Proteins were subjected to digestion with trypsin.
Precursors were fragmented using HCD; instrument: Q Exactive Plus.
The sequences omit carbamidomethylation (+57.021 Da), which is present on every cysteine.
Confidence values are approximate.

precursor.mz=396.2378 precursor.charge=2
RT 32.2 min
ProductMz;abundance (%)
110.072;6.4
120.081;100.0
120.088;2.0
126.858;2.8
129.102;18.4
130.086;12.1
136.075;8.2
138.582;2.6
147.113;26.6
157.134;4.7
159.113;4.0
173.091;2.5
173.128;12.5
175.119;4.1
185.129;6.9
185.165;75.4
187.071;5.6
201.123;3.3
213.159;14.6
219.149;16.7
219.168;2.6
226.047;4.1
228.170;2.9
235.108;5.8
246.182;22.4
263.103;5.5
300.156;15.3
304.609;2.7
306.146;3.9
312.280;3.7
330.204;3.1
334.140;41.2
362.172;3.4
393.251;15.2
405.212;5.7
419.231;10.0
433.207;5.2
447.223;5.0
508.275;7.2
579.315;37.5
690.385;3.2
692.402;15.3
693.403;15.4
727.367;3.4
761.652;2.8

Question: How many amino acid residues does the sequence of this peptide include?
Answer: The peptide has 7 residues.

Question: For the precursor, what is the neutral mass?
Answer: (m/z − 1.00728) × 2 = 790.461 Da.

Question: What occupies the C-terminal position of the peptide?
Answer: Lysine, i.e. K.

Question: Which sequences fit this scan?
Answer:
1. VLADFVK (secure)

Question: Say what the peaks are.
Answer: 120.081: F immonium, 129.102: y1-H2O, 130.086: y1-NH3, 147.113: y1, 157.134: int. LA-CO, 185.129: int. LA, 185.165: a2, 187.071: int. AD, 213.159: b2, 228.170: y2-H2O, 235.108: int. DF-CO, 246.182: y2, 263.103: int. DF, 300.156: int. LAD, 334.140: int. ADF, 362.172: int. DFV, 393.251: y3, 433.207: int. ADFV, 447.223: int. LADF, 508.275: y4, 579.315: y5, 692.402: y6

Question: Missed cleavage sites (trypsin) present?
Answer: Zero.

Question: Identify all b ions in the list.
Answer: b2.

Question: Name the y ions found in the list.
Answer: y1, y2, y3, y4, y5 and y6.

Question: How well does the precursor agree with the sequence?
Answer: Computed m/z 396.2367, giving +2.7 ppm error.